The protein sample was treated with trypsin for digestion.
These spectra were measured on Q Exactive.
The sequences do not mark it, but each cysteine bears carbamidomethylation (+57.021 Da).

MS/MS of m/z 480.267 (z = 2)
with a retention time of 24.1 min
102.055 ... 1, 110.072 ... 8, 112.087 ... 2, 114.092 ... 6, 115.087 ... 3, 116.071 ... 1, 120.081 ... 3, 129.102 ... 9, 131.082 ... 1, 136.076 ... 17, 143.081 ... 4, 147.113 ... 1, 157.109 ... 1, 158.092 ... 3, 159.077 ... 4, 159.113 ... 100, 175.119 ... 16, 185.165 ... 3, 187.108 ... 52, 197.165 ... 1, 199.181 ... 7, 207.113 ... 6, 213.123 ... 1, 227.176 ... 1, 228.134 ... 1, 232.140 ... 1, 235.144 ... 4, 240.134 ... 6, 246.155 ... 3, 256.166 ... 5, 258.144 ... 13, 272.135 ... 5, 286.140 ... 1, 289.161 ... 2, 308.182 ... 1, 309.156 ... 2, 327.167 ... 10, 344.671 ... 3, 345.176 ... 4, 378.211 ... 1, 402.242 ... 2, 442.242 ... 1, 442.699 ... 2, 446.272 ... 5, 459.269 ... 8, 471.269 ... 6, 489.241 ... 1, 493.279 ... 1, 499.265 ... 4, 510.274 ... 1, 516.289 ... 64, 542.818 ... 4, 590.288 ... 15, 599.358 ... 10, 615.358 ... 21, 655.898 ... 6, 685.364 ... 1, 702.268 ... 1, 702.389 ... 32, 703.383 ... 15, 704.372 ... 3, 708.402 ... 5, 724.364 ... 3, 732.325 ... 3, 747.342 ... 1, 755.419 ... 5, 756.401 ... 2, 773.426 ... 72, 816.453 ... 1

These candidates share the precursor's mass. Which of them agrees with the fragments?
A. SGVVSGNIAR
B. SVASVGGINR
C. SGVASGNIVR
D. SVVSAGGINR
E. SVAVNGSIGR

The answer is SVASVGGINR, option B. Matched b and y ions by option: 2 for A, 12 for B, 1 for C, 7 for D and 6 for E.

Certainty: confident, 99%
What each peak is: immonium R-NH3 at 112.087, internal AS-CO at 131.082, y1-H2O at 157.109, y1-NH3 at 158.092, internal AS at 159.077, a2 at 159.113, y1 at 175.119, b2 at 187.108, internal IN at 228.134, b3-H2O at 240.134, b3 at 258.144, y2-NH3 at 272.135, y2 at 289.161, y6²⁺ at 308.182, b4-H2O at 327.167, b4 at 345.176, y8-H2O²⁺ at 378.211, y3 at 402.242, y4-NH3 at 442.242, y4 at 459.269, y5-NH3 at 499.265, y5 at 516.289, y6 at 615.358, y7-NH3 at 685.364, y7 at 702.389, y8-H2O at 755.419, y8-NH3 at 756.401, y8 at 773.426